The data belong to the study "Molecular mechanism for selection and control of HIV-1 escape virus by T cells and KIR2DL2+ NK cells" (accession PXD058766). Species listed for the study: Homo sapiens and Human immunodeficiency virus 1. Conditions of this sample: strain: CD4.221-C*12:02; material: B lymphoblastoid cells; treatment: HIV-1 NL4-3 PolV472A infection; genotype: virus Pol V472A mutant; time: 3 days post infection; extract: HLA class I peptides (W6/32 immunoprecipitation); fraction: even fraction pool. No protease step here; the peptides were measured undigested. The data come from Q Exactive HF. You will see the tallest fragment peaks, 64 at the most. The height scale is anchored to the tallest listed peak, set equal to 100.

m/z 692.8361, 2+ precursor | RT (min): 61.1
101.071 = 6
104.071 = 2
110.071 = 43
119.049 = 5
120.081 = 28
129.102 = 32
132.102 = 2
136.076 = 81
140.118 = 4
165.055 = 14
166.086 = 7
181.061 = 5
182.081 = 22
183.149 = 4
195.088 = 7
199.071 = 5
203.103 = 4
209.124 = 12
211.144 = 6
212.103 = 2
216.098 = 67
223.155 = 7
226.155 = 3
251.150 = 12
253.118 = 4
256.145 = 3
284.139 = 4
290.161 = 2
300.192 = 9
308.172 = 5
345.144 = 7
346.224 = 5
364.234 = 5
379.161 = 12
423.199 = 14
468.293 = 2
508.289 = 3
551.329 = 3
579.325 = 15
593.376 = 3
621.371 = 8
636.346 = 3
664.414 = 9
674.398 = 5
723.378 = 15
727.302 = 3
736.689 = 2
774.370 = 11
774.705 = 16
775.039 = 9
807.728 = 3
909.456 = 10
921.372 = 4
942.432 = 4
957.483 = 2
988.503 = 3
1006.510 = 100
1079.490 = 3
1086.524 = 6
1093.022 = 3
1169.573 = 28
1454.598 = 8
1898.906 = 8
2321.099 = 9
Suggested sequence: SQYPWSQRVSF
How sure: 0.99
PTMs: none
Molecular formula: C64H89N17O18
Intensity explained: 51%
Bond coverage: 8 of 10
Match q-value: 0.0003
Species: Homo sapiens
Precursor neutral mass: 1383.658 Da
Order taken from the database: S1-Q2, R8-V9
Ion assignments: y8+ = 1006.510 | imm. Y = 136.076 | b2+ = 216.098 | imm. F = 120.081 | y9+ = 1169.573 | y6+ = 723.378 | b3+ = 379.161 | y7+ = 909.456 | y1+ = 166.086 | imm. Q = 101.071 | b2-NH3+ = 199.071 | internal PW = 284.139 | y2+ = 253.118 | y4+ = 508.289 | y8-H2O+ = 988.503 | y5+ = 636.346 | internal PW-CO = 256.145
Further peaks fit a co-eluting peptide: HGIDPTGTYHGDSDLQLERINVYY/4 at m/z 691.58, with y1+ = 182.081 | b2+ = 195.088 | b3+ = 308.172 | y2+ = 345.144 | b4+ = 423.199 | b9+ = 942.432 | b10+ = 1079.490